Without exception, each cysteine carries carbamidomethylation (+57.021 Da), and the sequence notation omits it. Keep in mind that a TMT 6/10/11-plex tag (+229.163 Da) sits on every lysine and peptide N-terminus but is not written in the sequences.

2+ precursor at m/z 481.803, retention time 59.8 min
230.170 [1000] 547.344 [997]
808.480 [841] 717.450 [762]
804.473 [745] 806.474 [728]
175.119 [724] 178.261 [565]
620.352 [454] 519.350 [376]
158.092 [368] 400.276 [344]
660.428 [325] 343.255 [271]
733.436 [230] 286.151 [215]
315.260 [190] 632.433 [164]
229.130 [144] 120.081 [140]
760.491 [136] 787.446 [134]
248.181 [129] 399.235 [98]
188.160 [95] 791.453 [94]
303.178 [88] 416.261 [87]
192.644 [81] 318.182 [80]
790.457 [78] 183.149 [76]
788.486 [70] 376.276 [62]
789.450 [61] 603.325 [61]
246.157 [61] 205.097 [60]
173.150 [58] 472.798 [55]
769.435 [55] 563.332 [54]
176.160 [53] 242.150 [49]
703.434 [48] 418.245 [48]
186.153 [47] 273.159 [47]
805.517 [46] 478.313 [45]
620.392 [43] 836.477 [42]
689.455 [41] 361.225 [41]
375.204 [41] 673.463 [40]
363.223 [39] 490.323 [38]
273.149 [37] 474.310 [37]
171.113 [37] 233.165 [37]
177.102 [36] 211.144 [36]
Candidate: LGFLGAR
Chance of being right: 0.99
PTMs: only the fixed ones
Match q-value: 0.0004
Order not shown by the fragments: none
Assignments: y(1) +R (175.119), y(2) +A (246.157), y(3) +G (303.178), y(4) +L (416.261), y(5) +F (563.332), y(6) +G (620.352), b(1) +L (343.255), b(2) +G (400.276), b(3) +F (547.344), b(4) +L (660.428), b(5) +G (717.450), b(6) +A (788.486), y(1)-17 (158.092), y(2)-17 (229.130), y(3)-17 (286.151), y(4)-17 (399.235), y(6)-17 (603.325), a(1) (315.260), a(3) (519.350), a(4) (632.433), a(5) (689.455), a(6) (760.491), p-18^2+ (472.798), int(LG) (171.113), int(GF-28) (177.102), int(GF) (205.097), int(LGA) (242.150), int(GFL) (318.182), int(GFLG) (375.204), immonium F (120.081), cleaved tag (230.170)

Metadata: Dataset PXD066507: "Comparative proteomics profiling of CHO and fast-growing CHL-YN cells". Organism(s): Cricetulus griseus. Enzymatic digestion was performed using trypsin. Mass spectrometer Orbitrap Fusion Lumos, fragmentation HCD.